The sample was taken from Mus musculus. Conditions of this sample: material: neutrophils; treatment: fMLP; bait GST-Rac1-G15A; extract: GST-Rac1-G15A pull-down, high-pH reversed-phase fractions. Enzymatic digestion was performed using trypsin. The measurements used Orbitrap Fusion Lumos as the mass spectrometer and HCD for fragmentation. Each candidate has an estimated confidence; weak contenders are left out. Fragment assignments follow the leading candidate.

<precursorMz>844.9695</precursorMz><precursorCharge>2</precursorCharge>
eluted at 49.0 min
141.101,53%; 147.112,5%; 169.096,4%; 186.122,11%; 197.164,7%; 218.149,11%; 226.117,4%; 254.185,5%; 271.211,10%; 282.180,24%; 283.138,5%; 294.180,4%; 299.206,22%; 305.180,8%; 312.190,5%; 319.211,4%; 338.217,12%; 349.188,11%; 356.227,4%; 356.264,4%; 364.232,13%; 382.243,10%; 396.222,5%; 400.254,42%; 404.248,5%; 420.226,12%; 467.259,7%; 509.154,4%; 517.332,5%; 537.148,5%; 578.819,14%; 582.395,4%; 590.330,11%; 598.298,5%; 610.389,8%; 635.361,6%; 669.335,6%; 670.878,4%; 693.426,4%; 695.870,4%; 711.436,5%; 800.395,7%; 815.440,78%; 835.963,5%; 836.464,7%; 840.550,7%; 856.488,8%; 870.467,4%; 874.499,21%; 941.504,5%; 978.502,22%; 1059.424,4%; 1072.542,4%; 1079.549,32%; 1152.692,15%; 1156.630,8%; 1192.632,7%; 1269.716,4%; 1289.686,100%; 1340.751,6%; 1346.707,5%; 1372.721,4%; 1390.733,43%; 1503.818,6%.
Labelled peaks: y12 at 1289.686, y8 at 815.440, y13 at 1390.733, b3 at 400.254, y10 at 1079.549, b2-NH3 at 282.180, b2 at 299.206, y9 at 978.502, b7 at 874.499, b10++ at 578.819, y4 at 420.226, y3 at 349.188, y6 at 590.330, y2 at 218.149, a2 at 271.211, b3-H2O at 382.243, b5 at 610.389, b7-H2O at 856.488, b10 at 1156.630, internal PQGLA at 467.259, y11 at 1192.632, parent-NH3++ at 836.464, y14 at 1503.818, b11++ at 635.361, b12 at 1340.751, parent-H2O++ at 835.963, internal PQGL at 396.222, b6 at 711.436, internal PQGLAM at 598.298, y1 at 147.112, internal PQG at 283.138, internal LTP at 312.190, internal PQ at 226.117, a5 at 582.395, internal LTP-H2O at 294.180, b11 at 1269.716, y13-H2O at 1372.721, b12++ at 670.878, y13++ at 695.870, b6-H2O at 693.426
Match: K[+57.0215]LTPITYPQGLAMAK, fairly confident; else [+57.0215]-KLTPITYPQGLAMAK, doubtful
The peaks do not settle the modification site.
Modifications: carbamidomethylation on K1
Elemental formula: C77H129N19O21S
Calculated mass: 1687.9331 Da
Error: -5.1 ppm
Cleavages seen: 13 of 14
Protein's organism: Mus musculus
Measured neutral mass: 1687.924 Da
Order not shown by the fragments: P8-Q9